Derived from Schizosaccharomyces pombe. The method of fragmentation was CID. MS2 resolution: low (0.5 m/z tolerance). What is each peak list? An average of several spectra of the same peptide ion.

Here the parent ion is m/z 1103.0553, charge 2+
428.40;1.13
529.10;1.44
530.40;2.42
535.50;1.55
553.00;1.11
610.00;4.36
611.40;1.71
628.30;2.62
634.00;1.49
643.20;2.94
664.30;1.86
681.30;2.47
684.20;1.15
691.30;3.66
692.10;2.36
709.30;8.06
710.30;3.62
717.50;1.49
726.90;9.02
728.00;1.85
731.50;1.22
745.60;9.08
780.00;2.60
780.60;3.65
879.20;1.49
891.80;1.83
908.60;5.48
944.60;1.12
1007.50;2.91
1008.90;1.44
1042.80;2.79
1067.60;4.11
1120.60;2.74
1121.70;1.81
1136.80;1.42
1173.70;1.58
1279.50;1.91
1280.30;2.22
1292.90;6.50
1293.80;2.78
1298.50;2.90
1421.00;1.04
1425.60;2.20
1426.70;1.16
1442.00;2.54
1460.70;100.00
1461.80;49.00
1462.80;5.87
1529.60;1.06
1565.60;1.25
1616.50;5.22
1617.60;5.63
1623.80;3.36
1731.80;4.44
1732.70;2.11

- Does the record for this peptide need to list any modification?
  No, there is none to report.

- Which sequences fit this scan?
  1. STEGVDGVPAGDLVQSYLELR [99%]

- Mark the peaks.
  [(530.40, "y4"), (628.30, "b7-H2O"), (745.60, "b8"), (908.60, "y7"), (1007.50, "y8"), (1067.60, "b12-H2O"), (1120.60, "y9"), (1121.70, "y9 isotope"), (1425.60, "b15"), (1426.70, "b15 isotope"), (1460.70, "y13"), (1461.80, "y13 isotope"), (1731.80, "y16"), (1732.70, "y16 isotope")]

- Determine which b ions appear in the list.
  b8 and b15.

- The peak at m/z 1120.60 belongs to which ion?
  For m/z 1120.60, the assignment is y9: the last 9 residues (LVQSYLELR), charge 1+.

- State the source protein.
  DNA replication licensing factor mcm6 (mcm6, P49731), residues 803 to 823.

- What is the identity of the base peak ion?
  m/z: 1460.70 | Ion: y13 | Description: the last 13 residues (PAGDLVQSYLELR), charge 1+